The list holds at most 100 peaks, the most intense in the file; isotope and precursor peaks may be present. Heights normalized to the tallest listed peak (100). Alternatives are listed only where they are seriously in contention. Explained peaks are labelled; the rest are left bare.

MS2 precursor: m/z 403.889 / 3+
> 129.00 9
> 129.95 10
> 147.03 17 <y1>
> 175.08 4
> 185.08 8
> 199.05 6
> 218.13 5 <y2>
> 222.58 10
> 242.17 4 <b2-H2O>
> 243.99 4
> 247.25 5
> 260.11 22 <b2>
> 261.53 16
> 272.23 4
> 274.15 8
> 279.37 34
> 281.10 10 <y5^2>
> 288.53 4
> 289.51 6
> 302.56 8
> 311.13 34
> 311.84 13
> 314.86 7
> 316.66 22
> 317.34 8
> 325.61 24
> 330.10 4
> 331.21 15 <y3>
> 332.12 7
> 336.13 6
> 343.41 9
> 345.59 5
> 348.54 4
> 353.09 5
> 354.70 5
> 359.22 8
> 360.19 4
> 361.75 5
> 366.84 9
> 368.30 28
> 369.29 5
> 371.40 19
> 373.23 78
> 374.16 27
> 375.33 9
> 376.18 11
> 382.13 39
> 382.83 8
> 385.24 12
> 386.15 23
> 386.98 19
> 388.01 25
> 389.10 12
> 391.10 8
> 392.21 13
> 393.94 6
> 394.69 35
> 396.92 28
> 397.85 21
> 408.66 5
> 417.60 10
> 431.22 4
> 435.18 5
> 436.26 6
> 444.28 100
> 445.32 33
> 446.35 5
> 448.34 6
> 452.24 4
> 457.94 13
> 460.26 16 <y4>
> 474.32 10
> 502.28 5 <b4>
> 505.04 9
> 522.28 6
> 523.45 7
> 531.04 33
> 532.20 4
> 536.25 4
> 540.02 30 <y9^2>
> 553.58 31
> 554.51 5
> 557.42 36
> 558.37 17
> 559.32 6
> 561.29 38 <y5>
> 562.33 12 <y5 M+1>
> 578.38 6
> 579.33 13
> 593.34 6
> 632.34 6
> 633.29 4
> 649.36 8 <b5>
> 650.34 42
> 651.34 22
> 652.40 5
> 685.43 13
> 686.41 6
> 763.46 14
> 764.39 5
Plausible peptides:
  MKELFTELAK (99%)
Mods: none | Monoisotopic mass: 1208.6475 Da | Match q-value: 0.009 | Protein: DegV family protein with EDD domain (HNR31_001663, A0A7V9Z6C9) | Location: 68-77 | Taxon: Thermaerobacillus caldiproteolyticus | Neutral mass: 1208.645 Da | Stretches of unproven order: E3-L4

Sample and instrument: Species: Thermaerobacillus caldiproteolyticus. The sample: strain: 1A02591; material: culture supernatant (secretome); medium: casein medium (0.3% casein, 0.2% yeast extract, artificial seawater, pH 7.5); time: 12 h growth at 55°C; extract: TCA/acetone precipitated proteins, trypsin digest; genome: JAEILW000000000. The protease used was trypsin. Fragmentation by CID; spectra measured on LTQ Orbitrap Elite. Fragment m/z values are accurate only to about 0.5.